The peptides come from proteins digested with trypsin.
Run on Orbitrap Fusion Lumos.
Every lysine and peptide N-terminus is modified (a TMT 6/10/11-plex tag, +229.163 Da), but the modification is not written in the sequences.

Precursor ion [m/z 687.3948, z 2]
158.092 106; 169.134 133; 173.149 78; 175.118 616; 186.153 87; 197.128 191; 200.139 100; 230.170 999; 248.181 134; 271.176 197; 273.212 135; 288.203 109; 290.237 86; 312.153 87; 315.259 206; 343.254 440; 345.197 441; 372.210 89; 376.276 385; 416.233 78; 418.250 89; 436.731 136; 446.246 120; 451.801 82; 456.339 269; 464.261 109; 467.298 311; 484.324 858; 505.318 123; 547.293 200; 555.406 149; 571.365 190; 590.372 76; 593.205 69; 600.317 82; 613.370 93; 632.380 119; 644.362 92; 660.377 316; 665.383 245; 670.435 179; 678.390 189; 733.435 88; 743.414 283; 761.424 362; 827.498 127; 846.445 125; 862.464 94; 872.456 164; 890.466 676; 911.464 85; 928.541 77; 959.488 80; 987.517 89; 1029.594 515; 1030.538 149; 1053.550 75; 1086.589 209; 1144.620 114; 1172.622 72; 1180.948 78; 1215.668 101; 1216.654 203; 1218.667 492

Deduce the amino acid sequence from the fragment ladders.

The 2+ precursor at m/z 687.3948 corresponds to a neutral mass of 1372.775 Da.

y ladder (C-terminus first), start = water + proton (19.018):
y1 175.118: +156.100 = R
y2 288.203: +113.085 = L/I
y4 484.324: +196.121 = a gap (could be P + V, in either order)
y5 613.370: +129.046 = E
y7 827.498: +214.128 = a gap (could be L/I + T, in either order)
y8 928.541: +101.043 = T
y9 1029.594: +101.053 = T
Final y -> MH+: 344.19 = D with the terminal +229.16

The b series goes from the N-terminus, and its starting value is a proton (1.007):
b1 345.197: +344.190 = D with the terminal +229.16
b2 446.246: +101.049 = T
b3 547.293: +101.047 = T
b4 660.377: +113.084 = L/I
b5 761.424: +101.047 = T
b6 890.466: +129.042 = E
b7 987.517: +97.051 = P
b8 1086.589: +99.072 = V
MH+ minus water minus the last b ion: 269.18 = a gap (could be L/I + R, in either order)

For the matched peptide, DTTLTEPVIR, the calculated mass is 1372.776 Da. The mass differences alone cannot distinguish L from I.

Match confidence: 0.99
Fragment assignments:
* 230.170 = tag ion
* 484.324 = y4
* 890.466 = b6
* 175.118 = y1
* 1029.594 = y9
* 345.197 = b1
* 761.424 = b5
* 660.377 = b4
* 467.298 = y4-17
* 743.414 = b5-18
* 1086.589 = b8
* 547.293 = b3
* 271.176 = y2-17
* 197.128 = PV internal
* 678.390 = parent-18(2+)
* 872.456 = b6-18
* 169.134 = PV-28 internal
* 827.498 = y7
* 446.246 = b2
* 632.380 = a4
* 288.203 = y2
* 158.092 = y1-17
* 613.370 = y5
* 987.517 = b7
* 418.250 = a2
* 733.435 = a5
* 928.541 = y8